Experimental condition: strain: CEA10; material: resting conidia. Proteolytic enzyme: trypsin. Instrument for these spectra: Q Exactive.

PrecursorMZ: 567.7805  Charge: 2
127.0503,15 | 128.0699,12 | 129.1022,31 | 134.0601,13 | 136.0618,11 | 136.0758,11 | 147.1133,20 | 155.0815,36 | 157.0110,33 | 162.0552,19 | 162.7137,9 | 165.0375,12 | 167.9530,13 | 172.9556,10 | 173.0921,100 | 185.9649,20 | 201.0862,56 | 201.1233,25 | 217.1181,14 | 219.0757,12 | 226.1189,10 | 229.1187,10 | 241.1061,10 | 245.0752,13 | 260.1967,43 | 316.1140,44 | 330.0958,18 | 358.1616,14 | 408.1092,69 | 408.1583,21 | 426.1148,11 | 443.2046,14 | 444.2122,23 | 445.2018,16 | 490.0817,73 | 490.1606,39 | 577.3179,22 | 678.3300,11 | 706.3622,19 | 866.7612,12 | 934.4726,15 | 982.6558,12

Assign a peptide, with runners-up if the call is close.
AEDLETTDLK
P(correct): 99%
Alternative assignments: none close

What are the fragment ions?
129.1022 -> y1-H2O, 147.1133 -> y1, 173.0921 -> a2, 201.0862 -> b2, 260.1967 -> y2, 316.1140 -> b3, 358.1616 -> EDL internal, 577.3179 -> y5, 706.3622 -> y6, 934.4726 -> y8

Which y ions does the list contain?
y1, y2, y5, y6 and y8.

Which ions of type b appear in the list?
b2 and b3.

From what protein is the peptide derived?
Uncharacterized protein (AFUA_4G01030, Q4W9C5, Aspergillus fumigatus), residues 48 to 57.